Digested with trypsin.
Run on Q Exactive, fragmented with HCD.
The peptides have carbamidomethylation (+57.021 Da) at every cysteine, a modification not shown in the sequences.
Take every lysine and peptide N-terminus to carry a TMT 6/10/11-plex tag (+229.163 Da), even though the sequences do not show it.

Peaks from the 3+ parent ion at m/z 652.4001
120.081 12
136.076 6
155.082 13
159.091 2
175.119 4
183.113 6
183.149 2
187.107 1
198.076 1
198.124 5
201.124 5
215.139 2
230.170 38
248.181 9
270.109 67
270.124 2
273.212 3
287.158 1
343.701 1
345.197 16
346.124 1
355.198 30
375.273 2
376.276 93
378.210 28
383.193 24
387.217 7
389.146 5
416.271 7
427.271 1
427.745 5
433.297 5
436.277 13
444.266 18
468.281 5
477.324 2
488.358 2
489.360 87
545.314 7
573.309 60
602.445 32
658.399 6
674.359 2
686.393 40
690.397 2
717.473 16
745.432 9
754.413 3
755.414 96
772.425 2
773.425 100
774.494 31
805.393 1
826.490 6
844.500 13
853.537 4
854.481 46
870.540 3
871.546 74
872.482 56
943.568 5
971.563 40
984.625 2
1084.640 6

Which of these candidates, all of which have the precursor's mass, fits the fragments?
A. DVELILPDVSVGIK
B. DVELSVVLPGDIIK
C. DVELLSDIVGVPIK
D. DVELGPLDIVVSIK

Answer B: DVELSVVLPGDIIK. Matching b and y ions: 7 for A, 15 for B, 6 for C and 6 for D.

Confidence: 0.99
What each peak is: 155.082 -> int. PG, 183.113 -> int. LS-H2O, 187.107 -> int. SV, 201.124 -> int. LS, 230.170 -> intact tag, 270.109 -> int. PGD, 345.197 -> b1, 376.276 -> y1, 383.193 -> int. LPGD, 416.271 -> a2, 427.271 -> y6-H2O++, 436.277 -> y6++, 444.266 -> b2, 489.360 -> y2, 545.314 -> a3, 573.309 -> b3, 602.445 -> y3, 658.399 -> a4, 686.393 -> b4, 717.473 -> y4, 745.432 -> a5, 755.414 -> b5-H2O, 773.425 -> b5, 774.494 -> y5, 853.537 -> y6-H2O, 854.481 -> b6-H2O, 871.546 -> y6, 943.568 -> a7, 971.563 -> b7, 984.625 -> y7, 1084.640 -> b8